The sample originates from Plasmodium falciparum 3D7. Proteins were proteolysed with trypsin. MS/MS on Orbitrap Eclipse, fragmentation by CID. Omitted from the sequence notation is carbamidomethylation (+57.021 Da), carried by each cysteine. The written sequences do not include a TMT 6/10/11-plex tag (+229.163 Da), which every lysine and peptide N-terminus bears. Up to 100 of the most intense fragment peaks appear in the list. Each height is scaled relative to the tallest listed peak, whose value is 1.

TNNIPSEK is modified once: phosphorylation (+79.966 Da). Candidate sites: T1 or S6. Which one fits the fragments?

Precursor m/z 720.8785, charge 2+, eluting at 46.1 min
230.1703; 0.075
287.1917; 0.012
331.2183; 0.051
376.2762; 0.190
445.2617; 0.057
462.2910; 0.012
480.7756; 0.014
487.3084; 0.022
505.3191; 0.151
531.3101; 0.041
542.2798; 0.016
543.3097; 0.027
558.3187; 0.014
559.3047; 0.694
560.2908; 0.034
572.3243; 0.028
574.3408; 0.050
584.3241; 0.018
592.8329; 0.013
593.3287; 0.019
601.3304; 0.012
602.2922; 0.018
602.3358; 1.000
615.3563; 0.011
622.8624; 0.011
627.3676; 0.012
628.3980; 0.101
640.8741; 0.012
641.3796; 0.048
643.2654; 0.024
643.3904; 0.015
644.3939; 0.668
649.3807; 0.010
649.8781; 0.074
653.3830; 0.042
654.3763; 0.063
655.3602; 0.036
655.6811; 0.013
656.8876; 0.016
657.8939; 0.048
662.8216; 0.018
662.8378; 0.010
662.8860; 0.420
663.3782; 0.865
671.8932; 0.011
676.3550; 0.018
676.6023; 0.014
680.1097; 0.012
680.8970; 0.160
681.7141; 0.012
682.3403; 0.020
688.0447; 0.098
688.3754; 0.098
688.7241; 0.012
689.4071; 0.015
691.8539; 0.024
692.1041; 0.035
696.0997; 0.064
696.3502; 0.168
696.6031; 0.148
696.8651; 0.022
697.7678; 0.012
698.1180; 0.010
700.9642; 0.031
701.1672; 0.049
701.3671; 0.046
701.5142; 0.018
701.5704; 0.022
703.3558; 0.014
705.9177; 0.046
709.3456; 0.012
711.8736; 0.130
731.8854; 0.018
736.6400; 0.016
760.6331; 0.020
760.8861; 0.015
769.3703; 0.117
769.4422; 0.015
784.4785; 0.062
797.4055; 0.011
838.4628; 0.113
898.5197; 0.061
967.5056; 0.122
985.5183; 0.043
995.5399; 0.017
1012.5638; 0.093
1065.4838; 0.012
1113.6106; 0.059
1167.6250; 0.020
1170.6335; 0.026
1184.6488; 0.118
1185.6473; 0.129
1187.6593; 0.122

With the modification on S6 there is a fit to b2 at 445.2617, b3 at 559.3047 and y4 at 769.3703; with it on T1 there is not. The location is S6: TNNIPS[+79.9663]EK.

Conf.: almost certain
Fragment ions: cleaved tag = 230.1703, b1 = 331.2183, y1 = 376.2762, b2 = 445.2617, y2-H2O = 487.3084, y2 = 505.3191, a3 = 531.3101, b3-NH3 = 542.2798, b3 = 559.3047, y3-H3PO4 = 574.3408, b4-H2O = 654.3763, b4-NH3 = 655.3602, precursor-H3PO4++ = 671.8932, precursor-H2O++ = 711.8736, y4 = 769.3703, b5 = 769.4422, y5-H3PO4 = 784.4785, b6-H3PO4 = 838.4628, y6-H3PO4 = 898.5197, b7-H3PO4 = 967.5056, y7-H3PO4 = 1012.5638, b7 = 1065.4838